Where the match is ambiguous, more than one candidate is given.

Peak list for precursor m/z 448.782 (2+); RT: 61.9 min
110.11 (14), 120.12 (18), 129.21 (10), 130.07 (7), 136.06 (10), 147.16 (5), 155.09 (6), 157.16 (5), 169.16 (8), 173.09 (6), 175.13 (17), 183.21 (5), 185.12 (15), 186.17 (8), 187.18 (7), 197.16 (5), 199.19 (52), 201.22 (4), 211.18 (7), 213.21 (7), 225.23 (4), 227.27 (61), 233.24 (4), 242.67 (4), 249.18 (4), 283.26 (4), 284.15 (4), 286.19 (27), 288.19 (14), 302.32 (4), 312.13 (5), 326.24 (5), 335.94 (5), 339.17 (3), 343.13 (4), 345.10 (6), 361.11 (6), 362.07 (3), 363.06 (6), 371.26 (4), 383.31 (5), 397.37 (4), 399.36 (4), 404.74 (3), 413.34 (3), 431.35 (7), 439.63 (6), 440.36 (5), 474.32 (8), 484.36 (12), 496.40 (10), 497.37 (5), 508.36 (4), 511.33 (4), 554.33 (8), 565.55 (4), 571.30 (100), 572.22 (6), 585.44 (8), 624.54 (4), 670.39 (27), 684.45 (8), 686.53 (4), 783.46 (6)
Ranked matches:
* LLVPGELR	50%
* LIVPGELR	50%
Neutral mass: 895.549 Da
Identified fragments under the best match:
- 571.30: y5
- 227.27: b2
- 199.19: a2
- 286.19: y5^2
- 670.39: y6
- 175.13: y1
- 288.19: y2
- 474.32: y4
- 554.33: y5-NH3
- 572.22: y5+i
- 783.46: y7
- 326.24: b3
- 157.16: y1-H2O

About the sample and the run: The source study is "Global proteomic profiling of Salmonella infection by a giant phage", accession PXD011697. The sample derives from Salmonella phage SPN3US. Experimental condition: material: cells; medium: M9CA medium with glucose. Enzyme used for proteolysis: trypsin. The instrument used was Orbitrap Fusion Lumos. Low-resolution MS/MS; allow 0.5 m/z on fragment masses.